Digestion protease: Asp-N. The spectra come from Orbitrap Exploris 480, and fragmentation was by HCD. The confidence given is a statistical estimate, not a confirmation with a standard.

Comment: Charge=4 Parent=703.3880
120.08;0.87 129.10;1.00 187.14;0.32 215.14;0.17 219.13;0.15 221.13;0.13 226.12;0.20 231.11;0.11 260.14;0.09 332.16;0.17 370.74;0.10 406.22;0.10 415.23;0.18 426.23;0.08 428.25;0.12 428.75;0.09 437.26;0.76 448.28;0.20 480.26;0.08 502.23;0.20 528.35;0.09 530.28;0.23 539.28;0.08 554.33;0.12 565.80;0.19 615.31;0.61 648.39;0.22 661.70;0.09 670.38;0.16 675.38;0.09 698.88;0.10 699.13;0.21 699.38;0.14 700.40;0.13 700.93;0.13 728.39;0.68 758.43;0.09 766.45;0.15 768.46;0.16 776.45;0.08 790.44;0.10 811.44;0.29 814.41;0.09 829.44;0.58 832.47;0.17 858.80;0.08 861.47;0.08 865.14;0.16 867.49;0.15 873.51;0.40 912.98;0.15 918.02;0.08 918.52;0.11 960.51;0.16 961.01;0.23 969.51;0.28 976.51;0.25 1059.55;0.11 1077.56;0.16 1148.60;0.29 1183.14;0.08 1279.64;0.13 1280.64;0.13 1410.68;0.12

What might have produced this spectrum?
{"DRTEIITFTAMMKSAKLPQTVKTLS": "firm, 99%"}

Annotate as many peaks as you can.
120.08: imm F; 437.26: y8^2; 728.39: b6; 615.31: b5; 829.44: b7; 873.51: y8; 187.14: int. IT-28; 811.44: b7-18; 1148.60: b10; 969.51: b17^2; 976.51: b8; 530.28: b9-18^2; 961.01: b17-17^2; 648.39: y6; 699.13: precursor-17^4; 502.23: b4; 448.28: y4; 226.12: int. PQ; 565.80: b10-18^2; 415.23: b7^2; 215.14: int. IT; 1077.56: b9; 960.51: b17-18^2; 867.49: y16^2; 219.13: y2; 912.98: b16^2; 766.45: y14^2; 699.38: precursor-17^4 M+1; 700.93: y13^2; 700.40: a6; 1280.64: b11 M+1; 1279.64: b11; 428.25: y8-18^2; 1410.68: b12; 554.33: int. PQTVK; 1059.55: b9-18; 918.52: y17^2 M+1; 406.22: b7-18^2; 698.88: precursor-18^4; 428.75: y8-17^2; 260.14: int. MK; 426.23: int. PQTV; 918.02: y17^2; 539.28: b9^2; 776.45: y7